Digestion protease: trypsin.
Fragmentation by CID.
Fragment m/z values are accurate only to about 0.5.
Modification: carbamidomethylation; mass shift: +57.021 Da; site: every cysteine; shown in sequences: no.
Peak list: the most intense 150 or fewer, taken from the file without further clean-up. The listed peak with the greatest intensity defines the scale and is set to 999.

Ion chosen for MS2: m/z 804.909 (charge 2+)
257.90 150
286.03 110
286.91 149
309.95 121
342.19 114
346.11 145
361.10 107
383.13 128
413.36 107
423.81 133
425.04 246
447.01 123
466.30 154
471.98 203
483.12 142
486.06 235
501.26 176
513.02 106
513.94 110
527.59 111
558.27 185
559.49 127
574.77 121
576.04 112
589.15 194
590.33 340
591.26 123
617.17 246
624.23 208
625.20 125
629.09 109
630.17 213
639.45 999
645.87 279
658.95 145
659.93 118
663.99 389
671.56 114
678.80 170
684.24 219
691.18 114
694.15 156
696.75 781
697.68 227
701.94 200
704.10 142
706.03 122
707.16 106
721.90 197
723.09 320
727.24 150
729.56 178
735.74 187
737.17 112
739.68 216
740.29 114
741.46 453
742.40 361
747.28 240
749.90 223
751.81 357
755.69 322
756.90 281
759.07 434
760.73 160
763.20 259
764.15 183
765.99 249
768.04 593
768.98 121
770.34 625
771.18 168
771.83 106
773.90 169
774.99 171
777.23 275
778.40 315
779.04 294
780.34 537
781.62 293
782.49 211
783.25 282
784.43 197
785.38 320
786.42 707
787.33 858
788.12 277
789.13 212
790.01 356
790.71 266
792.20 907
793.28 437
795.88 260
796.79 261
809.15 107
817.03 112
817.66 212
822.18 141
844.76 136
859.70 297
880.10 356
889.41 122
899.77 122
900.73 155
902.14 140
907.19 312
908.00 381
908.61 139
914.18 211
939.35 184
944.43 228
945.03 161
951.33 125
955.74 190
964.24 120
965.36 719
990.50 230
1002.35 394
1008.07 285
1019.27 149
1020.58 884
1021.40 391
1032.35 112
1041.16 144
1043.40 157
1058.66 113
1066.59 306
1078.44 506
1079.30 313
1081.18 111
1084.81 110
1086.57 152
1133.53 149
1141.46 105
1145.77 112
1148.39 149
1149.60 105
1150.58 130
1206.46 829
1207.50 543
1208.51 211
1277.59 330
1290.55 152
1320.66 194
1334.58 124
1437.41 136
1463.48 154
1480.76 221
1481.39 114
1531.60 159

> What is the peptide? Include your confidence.
* SEDAGELDFSGLLKK (confidence 0.99)

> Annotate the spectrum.
501.26 (y4+), 558.27 (y5+), 589.15 (b6+), 639.45 (y12++), 684.24 (b7-H2O+), 696.75 (y13++), 792.20 (y7+), 793.28 (y7+ iso1), 795.88 (precursor-H2O++), 907.19 (y8+), 964.24 (b9+), 1020.58 (y9+), 1021.40 (y9+ iso1), 1206.46 (y11+), 1207.50 (y11+ iso1), 1277.59 (y12+), 1334.58 (b13+)

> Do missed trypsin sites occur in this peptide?
1, namely after K14.

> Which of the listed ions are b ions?
b6, b9 and b13.